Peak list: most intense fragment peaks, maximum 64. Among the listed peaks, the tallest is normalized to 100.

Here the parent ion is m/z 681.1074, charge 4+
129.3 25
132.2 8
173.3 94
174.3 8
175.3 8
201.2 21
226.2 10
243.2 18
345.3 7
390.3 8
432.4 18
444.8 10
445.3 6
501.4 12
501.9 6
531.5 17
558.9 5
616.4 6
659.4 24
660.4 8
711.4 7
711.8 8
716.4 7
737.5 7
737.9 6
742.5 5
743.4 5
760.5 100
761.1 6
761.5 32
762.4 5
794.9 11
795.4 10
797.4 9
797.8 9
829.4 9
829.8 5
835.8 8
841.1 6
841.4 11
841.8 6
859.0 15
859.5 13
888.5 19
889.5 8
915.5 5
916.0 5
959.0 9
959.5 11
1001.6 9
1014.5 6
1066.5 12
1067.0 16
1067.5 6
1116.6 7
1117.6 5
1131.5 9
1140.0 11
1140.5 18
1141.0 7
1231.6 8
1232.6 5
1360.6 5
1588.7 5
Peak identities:
345.3 y3+ +AVR
432.4 y4+ +S
531.5 y5+ +V
659.4 y6+ +Q
760.5 y7+ +T
888.5 y8+ +K
444.8 y8++
1001.6 y9+ +L
501.4 y9++
558.9 y10++ +D
616.4 y11++ +D
859.0 y15++
915.5 y16++ +I
959.5 y17++ +S
1067.0 y19++ +SQ
711.8 y19+++
1140.5 y20++ +F
841.4 y22+++ +NQ
201.2 b2+ +TV
742.5 y7-H2O+
173.3 a2+ or y3++
889.5 y8+ 13C
Leading candidate: TVNQFSQSIKDLEDDLKTQVSAVR (confident)
Modified residues: none | Elemental formula: C116H193N33O42 | Calculated monoisotopic mass: 2720.3981 Da | Precursor error: +0.9 ppm | Bonds covered: 15 of 23 | Source protein: Rho termination factor-like (Tery_0149, Q11A30) | Residues: 25-48 | Precursor neutral mass: 2720.400 Da

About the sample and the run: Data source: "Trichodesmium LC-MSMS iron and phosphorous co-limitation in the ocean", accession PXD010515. The sample was obtained from Trichodesmium erythraeum IMS101. Experimental condition: strain: IMS101. Proteolysis was carried out with trypsin. Data acquired on Orbitrap Fusion. Expect fragment mass errors of up to 0.5 m/z.